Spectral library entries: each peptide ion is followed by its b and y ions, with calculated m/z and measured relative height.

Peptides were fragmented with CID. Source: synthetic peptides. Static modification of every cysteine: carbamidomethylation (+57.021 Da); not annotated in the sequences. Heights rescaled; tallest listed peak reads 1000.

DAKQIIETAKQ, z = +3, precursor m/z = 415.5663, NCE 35
peak 138.09 1 [y2++]
peak 147.08 48 [y1]
peak 187.07 56 [b2]
peak 222.12 3 [b4++]
peak 224.13 49 [y4++]
peak 275.17 56 [y2]
peak 278.66 30 [b5++]
peak 288.65 111 [y5++]
peak 315.17 15 [b3]
peak 335.20 1000 [b6++]
peak 345.20 86 [y6++]
peak 346.21 124 [y3]
peak 399.72 340 [b7++]
peak 401.74 45 [y7++]
peak 443.22 34 [b4]
peak 447.26 378 [y4]
peak 450.25 154 [b8++]
peak 465.77 7 [y8++]
peak 485.76 28 [b9++]
peak 529.81 79 [y9++]
peak 549.81 71 [b10++]
peak 556.31 885 [b5]
peak 565.33 7 [y10++]
peak 576.30 961 [y5]
peak 669.39 173 [b6]
peak 689.38 20 [y6]
peak 798.44 33 [b7]
peak 899.48 1 [b8]
peak 970.52 18 [b9]

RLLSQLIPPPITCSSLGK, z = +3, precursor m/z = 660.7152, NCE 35
peak 192.14 1 [b3++]
peak 204.13 1 [y2]
peak 270.19 5 [b2]
peak 317.22 2 [y3]
peak 326.16 5 [y6++]
peak 356.23 42 [b6++]
peak 376.68 6 [y7++]
peak 383.28 13 [b3]
peak 404.25 13 [y4]
peak 412.77 217 [b7++]
peak 433.23 7 [y8++]
peak 461.30 31 [b8++]
peak 470.31 7 [b4]
peak 491.28 6 [y5]
peak 509.82 22 [b9++]
peak 530.28 36 [y10++]
peak 558.35 23 [b10++]
peak 578.81 1000 [y11++]
peak 598.37 58 [b5]
peak 635.35 39 [y12++]
peak 651.31 171 [y6]
peak 665.42 4 [b12++]
peak 711.45 141 [b6]
peak 745.43 11 [b13++]
peak 752.36 45 [y7]
peak 788.95 22 [b14++]
peak 799.43 18 [y15++]
peak 824.54 627 [b7]
peak 832.46 5 [b15++]
peak 855.98 13 [y16++]
peak 865.44 12 [y8]
peak 889.01 9 [b16++]
peak 912.52 5 [y17++]
peak 917.52 24 [b17++]
peak 921.59 3 [b8]
peak 962.50 14 [y9]
peak 1018.64 1 [b9]
peak 1059.55 25 [y10]
peak 1115.69 3 [b10]
peak 1156.60 188 [y11]
peak 1269.69 5 [y12]
peak 1489.86 1 [b13]

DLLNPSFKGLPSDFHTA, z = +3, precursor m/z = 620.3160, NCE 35
peak 191.10 7 [y2]
peak 229.12 124 [b2]
peak 238.12 3 [y4++]
peak 328.16 12 [y3]
peak 339.15 8 [y6++]
peak 342.20 99 [b3]
peak 387.67 396 [y7++]
peak 444.22 26 [y8++]
peak 456.25 141 [b4]
peak 458.25 16 [b8++]
peak 475.23 30 [y4]
peak 486.76 40 [b9++]
peak 536.77 31 [y10++]
peak 543.30 542 [b10++]
peak 553.30 53 [b5]
peak 590.26 140 [y5]
peak 610.31 46 [y11++]
peak 635.35 21 [b12++]
peak 640.33 19 [b6]
peak 653.82 27 [y12++]
peak 677.29 45 [y6]
peak 702.35 1000 [y13++]
peak 759.37 622 [y14++]
peak 766.39 20 [b14++]
peak 774.34 662 [y7]
peak 787.40 19 [b7]
peak 815.91 663 [y15++]
peak 834.92 95 [b15++]
peak 872.46 15 [y16++]
peak 885.45 81 [b16++]
peak 887.43 10 [y8]
peak 915.49 29 [b8]
peak 944.45 12 [y9]
peak 972.51 64 [b9]
peak 1072.54 2 [y10]
peak 1085.60 173 [b10]
peak 1182.65 1 [b11]
peak 1219.61 1 [y11]
peak 1306.64 1 [y12]
peak 1403.70 1 [y13]
peak 1531.78 1 [b14]

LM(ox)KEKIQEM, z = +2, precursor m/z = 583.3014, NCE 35
peak 261.13 238 [b2]
peak 279.10 476 [y2]
peak 324.67 266 [y5++]
peak 380.23 101 [b6++]
peak 389.19 79 [y6++]
peak 389.22 79 [b3]
peak 407.16 420 [y3]
peak 444.25 1000 [b7++]
peak 453.24 153 [y7++]
peak 508.78 903 [b8++]
peak 518.26 400 [b4]
peak 520.24 517 [y4]
peak 646.36 130 [b5]
peak 648.34 17 [y5]
peak 777.38 184 [y6]
peak 887.50 484 [b7]
peak 905.48 84 [y7]
peak 1016.54 142 [b8]
peak 1052.51 29 [y8]

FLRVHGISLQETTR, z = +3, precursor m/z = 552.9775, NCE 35
peak 175.12 90 [y1]
peak 189.11 6 [y3++]
peak 209.13 4 [b3++]
peak 261.16 37 [b2]
peak 276.17 84 [y2]
peak 317.66 76 [y5++]
peak 327.20 219 [b5++]
peak 355.71 625 [b6++]
peak 374.20 89 [y6++]
peak 377.21 238 [y3]
peak 412.25 845 [b7++]
peak 417.26 144 [b3]
peak 455.77 852 [b8++]
peak 474.26 118 [y8++]
peak 506.26 635 [y4]
peak 512.31 493 [b9++]
peak 516.33 115 [b4]
peak 571.30 109 [y10++]
peak 576.34 512 [b10++]
peak 620.84 77 [y11++]
peak 634.32 844 [y5]
peak 640.86 355 [b11++]
peak 653.39 316 [b5]
peak 691.38 78 [b12++]
peak 698.89 138 [y12++]
peak 710.41 248 [b6]
peak 741.91 89 [b13++]
peak 747.40 394 [y6]
peak 755.43 125 [y13++]
peak 823.49 181 [b7]
peak 834.43 1000 [y7]
peak 910.53 99 [b8]
peak 947.52 72 [y8]
peak 1004.54 103 [y9]
peak 1023.61 52 [b9]

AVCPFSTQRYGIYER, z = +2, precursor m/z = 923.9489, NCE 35
peak 304.16 21 [y2]
peak 331.14 99 [b3]
peak 428.20 56 [b4]
peak 467.22 145 [y3]
peak 478.75 32 [y7++]
peak 524.26 26 [b9++]
peak 542.78 61 [y8++]
peak 575.26 81 [b5]
peak 580.31 100 [y4]
peak 593.30 193 [y9++]
peak 605.79 17 [b10++]
peak 634.30 49 [b11++]
peak 636.82 227 [y10++]
peak 637.33 356 [y5]
peak 662.30 79 [b6]
peak 690.84 61 [b12++]
peak 710.35 101 [y11++]
peak 758.88 942 [y12++]
peak 763.34 46 [b7]
peak 772.37 32 [b13++]
peak 800.39 672 [y6]
peak 836.89 89 [b14++]
peak 838.90 439 [y13++]
peak 888.43 229 [y14++]
peak 891.40 634 [b8]
peak 956.49 50 [y7]
peak 1047.50 272 [b9]
peak 1084.55 54 [y8]
peak 1185.60 20 [y9]
peak 1210.57 282 [b10]
peak 1267.59 79 [b11]
peak 1272.63 59 [y10]
peak 1380.67 255 [b12]
peak 1419.70 24 [y11]
peak 1516.75 109 [y12]
peak 1543.74 137 [b13]
peak 1672.78 1000 [b14]
peak 1676.78 5 [y13]